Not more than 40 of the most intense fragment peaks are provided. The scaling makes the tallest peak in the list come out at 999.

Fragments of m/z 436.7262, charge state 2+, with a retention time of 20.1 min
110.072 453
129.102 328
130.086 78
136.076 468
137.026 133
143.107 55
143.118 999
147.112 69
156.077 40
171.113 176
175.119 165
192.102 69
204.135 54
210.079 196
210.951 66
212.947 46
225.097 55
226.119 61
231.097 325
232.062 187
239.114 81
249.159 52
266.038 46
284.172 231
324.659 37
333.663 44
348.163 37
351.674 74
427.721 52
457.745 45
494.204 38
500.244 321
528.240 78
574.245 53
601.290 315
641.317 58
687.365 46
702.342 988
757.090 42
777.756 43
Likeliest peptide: GITTSEHK
Match probability: 0.99
Molecular formula: C36H61N11O14
Monoisotopic mass: 871.4399 Da
Backbone bonds with an ion: 5 of 7
Protein match: P2X purinoceptor 2 (P2RX2, Q9UBL9)
Observed mass: 871.438 Da
Labelled peaks:
  110.072 immonium H
  129.102 y1-H2O
  130.086 y1-NH3
  143.118 a2
  147.112 y1
  171.113 b2
  284.172 y2
  351.674 y6++
  427.721 prec-H2O++
  500.244 y4
  601.290 y5
  702.342 y6

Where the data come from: Biological source: Homo sapiens. The protease here was trypsin. Precursors were fragmented using HCD.